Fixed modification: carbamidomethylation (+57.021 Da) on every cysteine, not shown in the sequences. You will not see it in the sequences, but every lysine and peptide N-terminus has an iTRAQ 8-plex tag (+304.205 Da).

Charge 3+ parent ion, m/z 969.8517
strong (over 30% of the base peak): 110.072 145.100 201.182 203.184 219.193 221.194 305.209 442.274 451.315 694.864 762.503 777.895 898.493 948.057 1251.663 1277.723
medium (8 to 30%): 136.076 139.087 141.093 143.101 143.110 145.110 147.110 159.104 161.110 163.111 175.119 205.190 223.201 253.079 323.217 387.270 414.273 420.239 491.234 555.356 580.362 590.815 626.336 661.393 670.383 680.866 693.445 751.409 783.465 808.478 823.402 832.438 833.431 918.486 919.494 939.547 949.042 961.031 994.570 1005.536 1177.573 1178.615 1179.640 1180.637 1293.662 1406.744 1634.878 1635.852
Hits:
  HIDIDPANAHILDGNAQDLEK 99%
Mods: only the fixed ones; Monoisotopic mass: 2906.5348 Da; Mass error: -0.5 ppm; Share of listed intensity explained: 39%; Backbone bonds with an ion: 14 of 20; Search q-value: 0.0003
Explained peaks:
- 110.072: H immonium
- 414.273: a1
- 442.274: b1
- 451.315: y1
- 491.234: internal-PANAH
- 555.356: b2
- 580.362: y2
- 590.815: b8++
- 626.336: b9++
- 670.383: b3
- 693.445: y3
- 694.864: b10++
- 751.409: b11++
- 783.465: b4
- 808.478: y4
- 898.493: b5
- 919.494: y5-NH3
- 1005.536: y16++
- 1180.637: b8
- 1251.663: b9
- 1293.662: y9
- 1406.744: y10

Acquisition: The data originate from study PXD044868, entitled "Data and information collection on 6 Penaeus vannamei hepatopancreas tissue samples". Sampled organism(s): Penaeus vannamei. Sample conditions: material: hepatopancreas; treatment: white spot syndrome virus infection; time: 12 h post infection. The proteins were cleaved with trypsin. Spectra were acquired on Q Exactive HF.